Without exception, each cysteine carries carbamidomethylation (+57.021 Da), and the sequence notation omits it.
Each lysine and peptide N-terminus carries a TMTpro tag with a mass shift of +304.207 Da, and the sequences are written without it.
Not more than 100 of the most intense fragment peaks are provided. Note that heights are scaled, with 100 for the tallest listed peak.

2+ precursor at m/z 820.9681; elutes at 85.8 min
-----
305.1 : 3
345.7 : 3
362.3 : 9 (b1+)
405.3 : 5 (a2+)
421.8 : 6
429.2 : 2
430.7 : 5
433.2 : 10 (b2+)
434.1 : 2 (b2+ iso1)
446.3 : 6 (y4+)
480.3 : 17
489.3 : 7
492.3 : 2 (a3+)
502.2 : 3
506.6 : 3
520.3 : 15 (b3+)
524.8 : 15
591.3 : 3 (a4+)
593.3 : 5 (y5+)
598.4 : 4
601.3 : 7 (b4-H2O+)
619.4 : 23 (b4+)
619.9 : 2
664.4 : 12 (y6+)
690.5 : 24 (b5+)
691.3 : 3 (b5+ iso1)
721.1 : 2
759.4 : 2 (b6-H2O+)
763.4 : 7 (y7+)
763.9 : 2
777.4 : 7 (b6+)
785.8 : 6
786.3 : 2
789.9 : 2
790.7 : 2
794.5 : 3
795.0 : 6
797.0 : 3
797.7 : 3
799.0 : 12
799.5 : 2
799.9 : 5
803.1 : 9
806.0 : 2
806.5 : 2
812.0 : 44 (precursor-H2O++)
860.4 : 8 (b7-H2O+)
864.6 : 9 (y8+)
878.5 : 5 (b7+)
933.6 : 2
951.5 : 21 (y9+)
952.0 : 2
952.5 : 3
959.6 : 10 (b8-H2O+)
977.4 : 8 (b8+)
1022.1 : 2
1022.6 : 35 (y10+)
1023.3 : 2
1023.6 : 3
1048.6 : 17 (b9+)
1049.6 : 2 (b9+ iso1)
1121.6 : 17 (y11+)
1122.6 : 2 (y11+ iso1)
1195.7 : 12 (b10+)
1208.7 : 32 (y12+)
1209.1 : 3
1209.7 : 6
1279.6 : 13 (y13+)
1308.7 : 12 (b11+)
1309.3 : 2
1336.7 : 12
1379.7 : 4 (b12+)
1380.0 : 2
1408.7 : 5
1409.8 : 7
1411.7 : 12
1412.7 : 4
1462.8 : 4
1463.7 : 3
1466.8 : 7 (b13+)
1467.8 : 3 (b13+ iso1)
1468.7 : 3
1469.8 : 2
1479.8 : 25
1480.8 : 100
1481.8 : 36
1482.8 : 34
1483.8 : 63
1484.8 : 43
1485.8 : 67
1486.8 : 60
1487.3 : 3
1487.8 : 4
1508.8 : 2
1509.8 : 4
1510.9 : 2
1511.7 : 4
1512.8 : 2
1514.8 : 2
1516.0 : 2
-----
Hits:
- GASVASTVAFLASR (0.99)
Modified residues: only the fixed ones
Calculated mass: 1639.9218 Da
Precursor mass error: -0.1 ppm
Bond coverage: 13 of 13
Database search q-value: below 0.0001
Source protein: 3-oxoacyl-[acyl-carrier protein] reductase (KY5_0707, A0A291Q2K7)
Protein positions: 228-241
Residues whose order the peaks leave open: none

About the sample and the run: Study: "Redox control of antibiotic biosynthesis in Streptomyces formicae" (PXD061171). In terms of species, the sample is from Streptomyces formicae. Peptides were produced with trypsin as the protease. Tandem mass spectra were obtained on Orbitrap Eclipse by means of CID fragmentation. MS2 resolution: low (0.5 m/z tolerance).